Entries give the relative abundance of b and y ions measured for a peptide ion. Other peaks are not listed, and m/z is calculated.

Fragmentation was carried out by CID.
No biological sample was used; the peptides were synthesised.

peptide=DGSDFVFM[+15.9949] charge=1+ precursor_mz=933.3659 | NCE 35
313.122=0.190 y2
375.115=0.050 b4
412.190=0.120 y3
522.183=0.140 b5
559.258=0.120 y4
621.251=0.860 b6
674.285=0.070 y5
761.317=0.050 y6
768.320=1.000 b7
818.339=0.070 y7

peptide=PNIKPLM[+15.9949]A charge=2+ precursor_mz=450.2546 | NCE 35
212.103=0.889 b2
237.090=0.333 y2
325.187=0.556 b3
350.174=0.067 y3
405.731=1.000 b7++
453.282=0.044 b4
575.322=0.755 y5
663.419=0.267 b6
688.406=0.911 y6
802.449=0.467 y7

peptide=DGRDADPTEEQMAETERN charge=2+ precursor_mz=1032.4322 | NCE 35
329.157=0.030 b3
444.184=0.070 b4
515.221=0.280 b5
519.252=0.030 y4
630.248=1.000 b6
850.372=0.010 y7
946.408=0.020 y16++
957.391=0.060 b9
966.405=0.370 b17++
974.919=0.690 y17++
978.431=0.040 y8
1086.433=0.040 b10
1107.474=0.050 y9
1345.532=0.020 b12
1416.570=0.040 b13
1434.617=0.890 y12
1545.612=0.030 b14
1620.681=0.040 y14
1775.703=0.020 b16

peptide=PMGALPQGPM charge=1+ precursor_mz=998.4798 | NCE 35
304.133=0.020 y3
357.159=0.010 b4
470.243=0.050 b5
529.244=1.000 y5
567.296=0.020 b6
642.328=0.100 y6
695.354=0.110 b7
752.376=0.180 b8
770.387=0.030 y8
849.429=0.030 b9
901.427=0.020 y9

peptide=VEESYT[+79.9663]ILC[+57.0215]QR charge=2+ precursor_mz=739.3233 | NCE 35
229.118=0.060 b2
303.178=0.090 y2
345.192=0.020 y5++
358.161=0.060 b3
445.193=0.100 b4
463.208=0.820 y3
560.746=0.030 y8++
576.292=1.000 y4
608.256=0.290 b5
625.268=0.170 y9++
689.376=0.130 y5
870.390=0.300 y6
902.354=0.130 b7
1015.438=0.090 b8
1033.454=0.100 y7
1120.486=0.160 y8
1175.469=0.020 b9
1249.528=0.050 y9
1303.528=0.050 b10
1378.571=0.010 y10

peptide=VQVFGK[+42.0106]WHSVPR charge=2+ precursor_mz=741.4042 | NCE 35
228.134=0.160 b2
272.172=0.550 y2
327.203=0.180 b3
351.203=0.020 b6++
371.240=0.160 y3
391.209=0.020 y6++
444.242=0.010 b7++
458.272=0.510 y4
474.271=0.100 b4
476.262=0.040 y7++
504.772=0.100 y8++
512.772=0.080 b8++
531.293=0.020 b5
578.307=0.420 y9++
595.331=0.550 y5
605.822=0.020 b10++
627.841=1.000 y10++
654.348=0.040 b11++
691.870=0.130 y11++
701.398=0.200 b6
781.410=0.440 y6
887.477=0.140 b7
951.516=0.130 y7
1008.537=0.550 y8
1024.536=0.310 b8
1111.568=0.230 b9
1155.606=0.510 y9
1210.637=0.430 b10
1254.674=0.300 y10
1307.690=0.040 b11

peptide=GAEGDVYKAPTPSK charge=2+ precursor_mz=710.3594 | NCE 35
234.145=0.030 y2
258.108=0.030 b3
331.198=0.310 y3
430.157=0.070 b5
432.245=0.040 y4
446.214=0.010 b9++
495.785=0.030 y9++
529.225=0.420 b6
553.298=0.040 y10++
581.809=0.400 y11++
600.335=0.440 y6
637.307=0.130 b13++
646.330=0.280 y12++
681.849=0.040 y13++
692.289=0.230 b7
728.430=0.280 y7
820.384=0.060 b8
891.421=1.000 b9
988.473=0.010 b10
990.562=0.230 y9
1089.521=0.320 b11
1105.589=0.050 y10
1162.610=0.090 y11
1273.606=0.040 b13
1291.653=0.040 y12

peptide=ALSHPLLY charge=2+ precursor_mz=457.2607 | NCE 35
182.081=0.460 y1
185.128=0.060 b2
295.165=0.100 y2
366.724=0.100 b7++
409.219=0.060 b4
505.302=0.070 y4
506.272=0.020 b5
619.356=0.140 b6
729.393=0.260 y6
732.440=1.000 b7

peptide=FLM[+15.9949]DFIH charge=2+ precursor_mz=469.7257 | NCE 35
156.077=0.060 y1
261.160=0.220 b2
269.161=0.020 y2
339.649=0.040 y5++
396.191=0.120 y6++
408.195=0.050 b3
416.229=0.060 y3
523.222=0.050 b4
531.256=0.200 y4
670.291=0.030 b5
678.292=1.000 y5
783.375=0.040 b6
791.376=0.070 y6

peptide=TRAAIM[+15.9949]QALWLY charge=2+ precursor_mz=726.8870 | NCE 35
258.156=0.020 b2
295.165=0.140 y2
329.193=0.010 b3
430.226=0.010 b8++
481.245=0.090 y3
486.768=0.030 b9++
513.314=0.050 b5
579.808=0.830 b10++
594.329=0.030 y4
636.350=1.000 b11++
660.350=0.040 b6
665.366=0.010 y5
788.408=0.040 b7
793.424=0.020 y6
859.445=0.080 b8
940.460=0.030 y7
972.530=0.330 b9
1158.609=0.310 b10
1271.693=0.010 b11

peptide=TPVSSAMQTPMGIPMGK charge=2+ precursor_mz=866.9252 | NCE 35
298.176=0.040 b3
335.175=0.040 y3
432.228=1.000 y4
472.240=0.020 b5
530.270=0.020 y10++
543.277=0.080 b6
545.312=0.060 y5
602.333=0.100 y6
631.309=0.040 y12++
674.318=0.100 b7
674.825=0.030 y13++
718.341=0.040 y14++
733.374=0.030 y7
767.875=0.090 y15++
802.376=0.310 b8
816.401=0.050 y16++
830.426=0.480 y8
903.424=0.140 b9
931.474=0.250 y9
1000.477=0.020 b10
1059.533=0.170 y10
1131.517=0.050 b11
1188.539=0.030 b12
1190.573=0.200 y11
1261.610=0.050 y12
1301.623=0.970 b13
1348.642=0.040 y13
1398.676=0.020 b14
1435.674=0.110 y14
1529.716=0.060 b15
1534.743=0.020 y15
1586.738=0.030 b16

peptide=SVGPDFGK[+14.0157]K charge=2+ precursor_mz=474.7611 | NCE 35
187.108=0.060 b2
244.129=0.030 b3
304.674=0.010 y5++
346.245=0.030 y3
353.200=0.070 y6++
381.711=1.000 y7++
431.245=0.040 y8++
456.209=0.120 b5
493.313=0.230 y4
608.340=0.020 y5
705.393=0.070 y6
762.414=0.320 y7
802.409=0.020 b8